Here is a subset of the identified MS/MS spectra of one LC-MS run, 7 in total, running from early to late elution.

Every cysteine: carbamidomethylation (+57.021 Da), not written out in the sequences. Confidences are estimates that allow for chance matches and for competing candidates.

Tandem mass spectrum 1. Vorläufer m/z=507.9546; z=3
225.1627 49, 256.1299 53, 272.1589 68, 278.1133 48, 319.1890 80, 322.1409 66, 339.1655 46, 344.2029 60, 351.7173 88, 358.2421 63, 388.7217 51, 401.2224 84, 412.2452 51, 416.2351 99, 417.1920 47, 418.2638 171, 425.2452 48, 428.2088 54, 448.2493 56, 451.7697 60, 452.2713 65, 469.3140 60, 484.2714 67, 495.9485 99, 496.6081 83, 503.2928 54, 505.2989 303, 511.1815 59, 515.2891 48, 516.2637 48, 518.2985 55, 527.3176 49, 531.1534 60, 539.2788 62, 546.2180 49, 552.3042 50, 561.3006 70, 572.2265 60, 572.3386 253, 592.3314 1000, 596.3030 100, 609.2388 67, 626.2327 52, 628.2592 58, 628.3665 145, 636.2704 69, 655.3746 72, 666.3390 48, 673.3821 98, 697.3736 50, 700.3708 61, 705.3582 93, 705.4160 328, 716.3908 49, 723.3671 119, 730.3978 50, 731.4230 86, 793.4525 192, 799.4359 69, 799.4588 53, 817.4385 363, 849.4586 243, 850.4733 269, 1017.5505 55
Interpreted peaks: internal ITG 272.1589 | y7-H2O²⁺ 344.2029 | y9-H2O²⁺ 416.2351 | y4 418.2638 | y9²⁺ 425.2452 | y5 505.2989 | b5 572.3386 | y6 592.3314 | b6-H2O 655.3746 | b6 673.3821 | y14²⁺ 697.3736 | y7 705.4160 | b7 730.3978 | b8-H2O 799.4359 | b8 817.4385 | y9 849.4586 | b10 1017.5505
Match: KKSDITGSISSVTAK - 0.99
Share of listed intensity explained: 50%
Backbone bonds with an ion: 8 of 14

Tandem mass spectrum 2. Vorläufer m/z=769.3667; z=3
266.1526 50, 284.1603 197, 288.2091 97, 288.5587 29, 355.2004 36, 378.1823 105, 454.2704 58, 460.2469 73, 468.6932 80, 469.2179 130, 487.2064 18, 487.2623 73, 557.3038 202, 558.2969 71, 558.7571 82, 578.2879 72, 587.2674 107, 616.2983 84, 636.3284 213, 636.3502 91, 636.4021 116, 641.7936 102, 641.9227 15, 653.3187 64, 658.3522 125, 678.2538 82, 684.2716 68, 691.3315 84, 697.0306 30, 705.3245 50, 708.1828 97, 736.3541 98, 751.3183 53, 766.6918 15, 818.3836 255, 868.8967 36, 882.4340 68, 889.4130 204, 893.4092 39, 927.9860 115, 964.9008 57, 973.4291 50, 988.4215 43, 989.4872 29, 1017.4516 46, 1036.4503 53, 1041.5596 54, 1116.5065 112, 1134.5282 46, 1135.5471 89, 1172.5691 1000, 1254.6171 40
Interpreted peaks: internal SVP-H2O 266.1526 | internal SVP 284.1603 | internal PSVA 355.2004 | y4 460.2469 | y5 557.3038 | b10-H2O²⁺ 558.7571 | y11-NH3²⁺ 578.2879 | b11²⁺ 616.2983 | y12²⁺ 636.3284 | y6 658.3522 | b14-NH3²⁺ 736.3541 | y7 818.3836 | y8 889.4130 | b9-H2O 1017.4516 | b10-H2O 1116.5065 | b10 1134.5282 | y11 1172.5691 | y12-NH3 1254.6171
Match: VFDAHYNTSVPSVACTPGDIR - 0.90
Share of listed intensity explained: 56%
Backbone bonds with an ion: 8 of 20

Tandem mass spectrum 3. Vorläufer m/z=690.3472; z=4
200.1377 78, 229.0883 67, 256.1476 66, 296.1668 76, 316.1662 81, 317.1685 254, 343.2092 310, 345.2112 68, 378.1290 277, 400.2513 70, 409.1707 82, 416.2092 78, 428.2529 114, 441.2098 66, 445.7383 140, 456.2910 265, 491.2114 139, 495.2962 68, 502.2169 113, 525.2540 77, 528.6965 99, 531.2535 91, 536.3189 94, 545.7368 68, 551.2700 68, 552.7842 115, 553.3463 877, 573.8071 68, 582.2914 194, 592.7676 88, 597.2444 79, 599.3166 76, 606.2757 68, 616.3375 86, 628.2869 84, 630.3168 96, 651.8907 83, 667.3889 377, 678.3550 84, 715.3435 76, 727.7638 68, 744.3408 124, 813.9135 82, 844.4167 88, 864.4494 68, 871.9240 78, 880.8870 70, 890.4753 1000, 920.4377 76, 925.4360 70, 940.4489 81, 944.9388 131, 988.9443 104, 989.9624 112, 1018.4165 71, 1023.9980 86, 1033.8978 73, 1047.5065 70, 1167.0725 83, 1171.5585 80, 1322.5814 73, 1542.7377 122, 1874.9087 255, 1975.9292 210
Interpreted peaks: y3 343.2092 | b4 428.2529 | y4 456.2910 | y5-NH3 536.3189 | y5 553.3463 | y11²⁺ 630.3168 | y6 667.3889 | b15²⁺ 871.9240 | b16-NH3²⁺ 944.9388 | b17-NH3 1975.9292
Match: LSNITNELNYTVHENYSVNPIAPR - 0.90
Share of listed intensity explained: 30%
Backbone bonds with an ion: 7 of 23

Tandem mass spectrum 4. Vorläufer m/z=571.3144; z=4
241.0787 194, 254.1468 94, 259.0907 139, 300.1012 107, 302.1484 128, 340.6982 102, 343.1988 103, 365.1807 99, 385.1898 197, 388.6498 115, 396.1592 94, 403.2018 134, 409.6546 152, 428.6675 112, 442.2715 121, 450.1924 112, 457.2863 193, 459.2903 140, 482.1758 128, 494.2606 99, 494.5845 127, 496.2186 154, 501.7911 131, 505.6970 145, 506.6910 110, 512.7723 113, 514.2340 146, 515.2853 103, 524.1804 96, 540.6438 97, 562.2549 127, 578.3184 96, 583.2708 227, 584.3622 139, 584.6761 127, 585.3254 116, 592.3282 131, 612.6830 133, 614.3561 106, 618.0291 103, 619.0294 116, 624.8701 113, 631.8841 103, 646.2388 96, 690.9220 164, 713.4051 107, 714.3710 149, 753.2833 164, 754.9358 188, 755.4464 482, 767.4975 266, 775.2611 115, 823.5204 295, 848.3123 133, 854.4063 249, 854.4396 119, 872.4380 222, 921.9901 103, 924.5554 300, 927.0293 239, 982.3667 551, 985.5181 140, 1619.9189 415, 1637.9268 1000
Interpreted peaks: b3-H2O 300.1012 | internal VDK 343.1988 | internal MGLT 403.2018 | y4 457.2863 | b5-H2O 514.2340 | y17³⁺ 618.0291 | y12-H2O²⁺ 631.8841 | y14²⁺ 754.9358 | y8 823.5204 | y9 924.5554 | y15-H2O 1619.9189 | y15 1637.9268
Match: EMGLTIEEVDKLTGPVIGRPK - 0.90
Share of listed intensity explained: 28%
Backbone bonds with an ion: 6 of 20

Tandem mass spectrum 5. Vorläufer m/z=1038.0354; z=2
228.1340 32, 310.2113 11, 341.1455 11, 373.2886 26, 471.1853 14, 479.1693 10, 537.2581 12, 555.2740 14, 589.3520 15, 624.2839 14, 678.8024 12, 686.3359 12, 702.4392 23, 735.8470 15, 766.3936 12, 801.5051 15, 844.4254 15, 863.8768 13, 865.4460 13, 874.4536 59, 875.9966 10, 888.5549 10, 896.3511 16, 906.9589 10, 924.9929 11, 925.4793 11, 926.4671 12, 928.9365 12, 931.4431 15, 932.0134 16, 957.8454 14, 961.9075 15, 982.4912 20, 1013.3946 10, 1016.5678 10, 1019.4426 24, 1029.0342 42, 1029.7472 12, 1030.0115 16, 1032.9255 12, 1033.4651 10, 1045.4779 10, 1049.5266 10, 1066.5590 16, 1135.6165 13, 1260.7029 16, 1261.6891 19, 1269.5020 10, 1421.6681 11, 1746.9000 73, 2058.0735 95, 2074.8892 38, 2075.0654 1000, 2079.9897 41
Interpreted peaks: b2 228.1340 | b5-H2O 537.2581 | b5 555.2740 | y5 589.3520 | y6 702.4392 | y7 801.5051 | y15-NH3²⁺ 865.4460 | y8 888.5549 | prec-H2O²⁺ 1029.0342 | y15 1746.9000 | prec 2075.0654
Match: INTPENFENQSVIDTLLK - 0.90
Share of listed intensity explained: 62%
Backbone bonds with an ion: 7 of 17

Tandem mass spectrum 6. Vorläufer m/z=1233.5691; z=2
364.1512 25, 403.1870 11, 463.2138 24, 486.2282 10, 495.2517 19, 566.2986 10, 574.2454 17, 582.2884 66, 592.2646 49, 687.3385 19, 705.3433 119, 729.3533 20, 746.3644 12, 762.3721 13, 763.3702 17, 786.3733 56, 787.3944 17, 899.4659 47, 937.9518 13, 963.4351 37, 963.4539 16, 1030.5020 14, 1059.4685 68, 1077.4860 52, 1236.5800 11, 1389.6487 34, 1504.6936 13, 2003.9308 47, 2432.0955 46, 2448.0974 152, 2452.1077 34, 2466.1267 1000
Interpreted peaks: b3 364.1512 | b4 463.2138 | y4 495.2517 | b5-H2O 574.2454 | y5 582.2884 | b5 592.2646 | b6-H2O 687.3385 | b6 705.3433 | y6 729.3533 | b7 762.3721 | y7 786.3733 | y8 899.4659 | y17²⁺ 937.9518 | b9 963.4351 | y9 1030.5020 | b10-H2O 1059.4685 | b10 1077.4860 | y12 1389.6487 | y18 2003.9308 | prec 2466.1267
Match: TDFVELGNSNPDFMLGFSNSFK - 0.99
Share of listed intensity explained: 83%
Backbone bonds with an ion: 13 of 21

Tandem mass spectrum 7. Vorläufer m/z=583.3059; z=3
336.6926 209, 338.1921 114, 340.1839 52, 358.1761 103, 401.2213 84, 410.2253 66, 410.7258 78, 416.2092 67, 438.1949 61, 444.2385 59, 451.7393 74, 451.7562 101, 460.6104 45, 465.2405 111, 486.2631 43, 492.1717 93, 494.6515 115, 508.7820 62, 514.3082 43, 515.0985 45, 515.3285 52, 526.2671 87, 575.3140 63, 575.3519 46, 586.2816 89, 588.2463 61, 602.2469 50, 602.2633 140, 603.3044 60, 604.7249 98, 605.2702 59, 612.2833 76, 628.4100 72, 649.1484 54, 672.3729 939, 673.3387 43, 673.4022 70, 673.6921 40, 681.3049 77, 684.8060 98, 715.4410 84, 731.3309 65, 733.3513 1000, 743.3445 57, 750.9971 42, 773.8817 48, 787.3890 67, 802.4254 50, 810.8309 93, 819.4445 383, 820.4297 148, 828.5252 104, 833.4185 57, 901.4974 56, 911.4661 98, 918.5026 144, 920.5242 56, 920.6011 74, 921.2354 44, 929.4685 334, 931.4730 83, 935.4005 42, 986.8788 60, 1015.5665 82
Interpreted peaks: y5²⁺ 336.6926 | b7-H2O²⁺ 358.1761 | y6-H2O²⁺ 401.2213 | y6²⁺ 410.2253 | b9²⁺ 465.2405 | internal PLEW 526.2671 | y4 575.3140 | b6 586.2816 | y5 672.3729 | b7 733.3513 | y6-NH3 802.4254 | y6 819.4445 | y7-NH3 901.4974 | b9-H2O 911.4661 | y7 918.5026 | b9 929.4685 | y8 1015.5665
Match: DGDKLGFPVFPLEWK - 0.90
Share of listed intensity explained: 54%
Backbone bonds with an ion: 6 of 14

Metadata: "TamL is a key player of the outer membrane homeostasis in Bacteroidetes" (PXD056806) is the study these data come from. Sample origin: Flavobacterium johnsoniae. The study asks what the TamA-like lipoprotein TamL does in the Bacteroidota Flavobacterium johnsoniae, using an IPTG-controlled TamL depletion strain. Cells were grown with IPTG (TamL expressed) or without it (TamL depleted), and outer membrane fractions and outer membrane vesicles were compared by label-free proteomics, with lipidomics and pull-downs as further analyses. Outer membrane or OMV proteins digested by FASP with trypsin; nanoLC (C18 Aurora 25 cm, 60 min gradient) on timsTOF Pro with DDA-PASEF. Sample details: medium: CYE medium. Peptides were produced with trypsin as the protease. Spectra were acquired on timsTOF Pro.